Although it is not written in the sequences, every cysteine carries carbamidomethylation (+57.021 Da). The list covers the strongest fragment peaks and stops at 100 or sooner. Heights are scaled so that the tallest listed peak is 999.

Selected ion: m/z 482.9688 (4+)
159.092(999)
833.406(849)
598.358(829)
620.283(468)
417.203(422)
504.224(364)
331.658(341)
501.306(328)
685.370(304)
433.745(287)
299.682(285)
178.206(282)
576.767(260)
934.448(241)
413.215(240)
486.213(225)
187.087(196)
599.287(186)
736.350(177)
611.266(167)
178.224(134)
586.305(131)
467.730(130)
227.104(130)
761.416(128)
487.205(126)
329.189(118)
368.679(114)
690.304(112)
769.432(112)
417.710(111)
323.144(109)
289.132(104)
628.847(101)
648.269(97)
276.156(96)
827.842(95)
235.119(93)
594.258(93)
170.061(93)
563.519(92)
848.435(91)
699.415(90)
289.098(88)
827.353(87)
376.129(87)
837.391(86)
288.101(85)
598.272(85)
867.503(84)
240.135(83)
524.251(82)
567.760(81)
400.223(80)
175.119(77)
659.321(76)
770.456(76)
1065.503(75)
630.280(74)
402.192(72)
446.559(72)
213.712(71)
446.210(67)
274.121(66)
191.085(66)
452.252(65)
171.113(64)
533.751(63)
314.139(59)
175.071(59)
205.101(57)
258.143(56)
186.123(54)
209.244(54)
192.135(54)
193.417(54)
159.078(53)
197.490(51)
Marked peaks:
imm(W) 159.092
internal-SS 175.071
internal-PH 235.119
y2-H2O 258.143
internal-SW 274.121
y2 276.156
internal-CQ 289.098
b2 289.132
y5++ 368.679
internal-CQS 376.129
y3 413.215
y6++ 417.203
y7++ 467.730
b4-H2O 486.213
b4 504.224
y8-H2O++ 524.251
y9-H2O++ 567.760
y9++ 576.767
y4 599.287
y10++ 620.283
b5 690.304
y5 736.350
b13++ 827.353
y6 833.406
y7 934.448
y8 1065.503
Call: KCQSWSSMTPHWHEK - confident, 99%
Modified residues: only the fixed ones
Monoisotopic mass: 1927.8458 Da
Mass error: +0.2 ppm
Protein match: Plasminogen (PLG, P12545)
Organism: Macaca mulatta
Observed mass: 1927.846 Da
Stretches of unproven order: K1-C2, Q3-S4, E14-K15
Further peaks fit a co-eluting peptide: GDKVWVYPPEKK, charge 3, m/z 482.60; its peaks: y4 501.306, y5 598.358, b6 685.370, y6 761.416, b7 848.435

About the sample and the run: Organism: Macaca mulatta. Recorded for this sample: material: depleted plasma; health: cortical injury of primary motor cortex; time: 14 days after injury (before second infusion). Proteolysis: trypsin. Which instrument and fragmentation? Orbitrap Fusion Lumos and HCD.